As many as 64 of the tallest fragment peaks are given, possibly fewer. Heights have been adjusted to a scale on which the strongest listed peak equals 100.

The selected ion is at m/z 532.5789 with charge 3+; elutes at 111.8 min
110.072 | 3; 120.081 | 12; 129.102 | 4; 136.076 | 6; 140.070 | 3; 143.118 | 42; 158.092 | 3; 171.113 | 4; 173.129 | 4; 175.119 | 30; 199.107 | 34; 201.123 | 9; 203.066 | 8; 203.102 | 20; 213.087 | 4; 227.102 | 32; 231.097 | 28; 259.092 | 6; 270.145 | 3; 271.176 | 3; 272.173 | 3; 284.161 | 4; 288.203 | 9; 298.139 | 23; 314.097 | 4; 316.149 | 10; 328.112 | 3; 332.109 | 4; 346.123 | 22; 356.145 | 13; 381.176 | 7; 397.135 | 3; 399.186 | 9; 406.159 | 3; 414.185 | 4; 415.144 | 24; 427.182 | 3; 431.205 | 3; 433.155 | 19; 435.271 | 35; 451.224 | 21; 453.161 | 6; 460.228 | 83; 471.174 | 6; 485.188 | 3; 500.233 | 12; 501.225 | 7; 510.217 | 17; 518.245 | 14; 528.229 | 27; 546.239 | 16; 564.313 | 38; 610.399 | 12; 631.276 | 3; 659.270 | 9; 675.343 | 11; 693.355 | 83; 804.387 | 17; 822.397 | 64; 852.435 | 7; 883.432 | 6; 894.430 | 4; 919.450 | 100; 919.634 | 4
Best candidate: TEDSLMPEEEFLR (0.99)
Modified residues: none
Chemical formula: C68H106N16O26S
Calculated mass: 1594.7185 Da
Cleavages seen: 11 of 12
Protein: Splicing factor 3A subunit 1 (SF3A1, Q15459)
Position in protein: 687-699
Species: Homo sapiens
Ions assigned:
120.081  imm(F)
158.092  y1-NH3
173.129  internal-SL-CO
175.119  y1
199.107  internal-PE-CO
201.123  internal-SL
203.066  internal-DS
203.102  a2
213.087  b2-H2O
227.102  internal-PE
231.097  b2
259.092  internal-EE
271.176  y2-NH3
288.203  y2
298.139  internal-DSL-H2O
314.097  internal-EDS-H2O
316.149  internal-DSL
328.112  b3-H2O
332.109  internal-EDS
346.123  b3
356.145  internal-PEE
406.159  internal-EEF
415.144  b4-H2O
433.155  b4
435.271  y3
451.224  y7-H2O^2
460.228  y7^2
485.188  internal-PEEE
518.245  a5
528.229  b5-H2O
546.239  b5
564.313  y4
659.270  b6-H2O
675.343  y5-H2O
693.355  y5
804.387  y6-H2O
822.397  y6
919.450  y7

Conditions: The sample originates from Homo sapiens. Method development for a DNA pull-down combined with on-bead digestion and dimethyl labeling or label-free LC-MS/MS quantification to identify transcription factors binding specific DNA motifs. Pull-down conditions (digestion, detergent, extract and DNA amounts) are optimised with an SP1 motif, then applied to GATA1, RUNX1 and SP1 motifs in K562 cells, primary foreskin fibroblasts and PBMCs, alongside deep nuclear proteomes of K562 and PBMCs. The sample: strain: K562; treatment: none (nuclear proteome); extract: nuclear extract, FASP digest; method: label-free, SAX fractionation; fraction: SAX pH 3. Digestion protease: trypsin. Dissociation method: HCD.